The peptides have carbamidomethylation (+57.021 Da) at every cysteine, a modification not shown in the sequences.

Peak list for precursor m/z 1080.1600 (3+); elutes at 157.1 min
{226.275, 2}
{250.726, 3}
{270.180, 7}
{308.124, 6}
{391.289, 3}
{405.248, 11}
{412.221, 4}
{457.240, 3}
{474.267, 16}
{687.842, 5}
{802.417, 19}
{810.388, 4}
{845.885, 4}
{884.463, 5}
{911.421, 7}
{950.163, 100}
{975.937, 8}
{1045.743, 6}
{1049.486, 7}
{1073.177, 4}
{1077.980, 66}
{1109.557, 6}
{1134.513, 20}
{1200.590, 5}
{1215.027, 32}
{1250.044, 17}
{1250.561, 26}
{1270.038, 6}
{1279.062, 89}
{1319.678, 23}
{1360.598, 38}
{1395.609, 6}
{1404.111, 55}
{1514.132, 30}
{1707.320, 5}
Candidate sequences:
#1 LVGYSYGACIGFEMANMLQESDGRDAVER (0.90)
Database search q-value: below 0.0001; Protein match: Fatty acid synthase (fasn-1, P91871); Protein positions: 2411-2439; Protein's organism: Caenorhabditis elegans; Observed mass: 3237.458 Da
Fragment assignments:
- 270.180: b3
- 308.124: int GYS
- 457.240: y4-NH3
- 474.267: y4
- 687.842: y12++
- 802.417: y7
- 810.388: y14++
- 845.885: y15++
- 911.421: y16++
- 975.937: y17++
- 1049.486: y18++
- 1077.980: y19++
- 1134.513: y20++
- 1250.044: y22++
- 1270.038: y23-NH3++

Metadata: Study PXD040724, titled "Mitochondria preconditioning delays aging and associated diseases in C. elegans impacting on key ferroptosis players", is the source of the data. This one is from Caenorhabditis elegans. Conditions of this sample: material: whole worms; extract: tryptic digest of worm lysate. The enzyme used for digestion was trypsin. The experiment used Q Exactive as its mass spectrometer.